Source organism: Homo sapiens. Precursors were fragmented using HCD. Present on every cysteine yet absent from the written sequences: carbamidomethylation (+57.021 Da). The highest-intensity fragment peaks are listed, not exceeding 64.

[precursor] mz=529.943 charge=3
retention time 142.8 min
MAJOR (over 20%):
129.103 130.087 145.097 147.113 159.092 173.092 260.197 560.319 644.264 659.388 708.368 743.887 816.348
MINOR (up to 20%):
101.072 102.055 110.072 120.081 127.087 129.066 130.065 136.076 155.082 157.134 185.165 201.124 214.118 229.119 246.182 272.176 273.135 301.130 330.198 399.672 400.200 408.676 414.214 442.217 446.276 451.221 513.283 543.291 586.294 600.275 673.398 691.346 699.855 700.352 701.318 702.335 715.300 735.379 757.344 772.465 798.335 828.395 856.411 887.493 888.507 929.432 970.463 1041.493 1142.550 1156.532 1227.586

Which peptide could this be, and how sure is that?
TAGREADDIVNWLK (confidence 0.99)

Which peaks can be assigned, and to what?
y1 147.113
y2 260.197
y3 446.276
y4 560.319
y5 659.388
y5++ 330.198
y6 772.465
y7 887.493
y12++ 708.368
y13++ 743.887
b2 173.092
b6 586.294
b7 701.318
b8 816.348
b8++ 408.676
b9 929.432
b11 1142.550
y1-H2O 129.103
y1-NH3 130.087
y4-NH3 543.291
y12-NH3++ 699.855
y13-NH3++ 735.379
b2-H2O 155.082
b8-H2O 798.335
b8-H2O++ 399.672
a2 145.097
internal AG-CO 101.072
internal AG 129.066
internal DI-CO 201.124
internal VN 214.118
internal DI 229.119
internal NW-CO 273.135
internal NW 301.130
internal VNW 400.200
internal NWL 414.214
internal IVNW 513.283
immonium E 102.055
immonium W 159.092
y12-NH3++ 13C 700.352

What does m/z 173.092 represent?
Ion b2 is the peak at m/z 173.092: the first 2 residues (TA), charge 1+.

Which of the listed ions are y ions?
y1, y2, y3, y4, y5, y6, y7, y12 and y13.

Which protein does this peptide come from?
Protein disulfide-isomerase (P4HB, P07237), residues 117 to 130.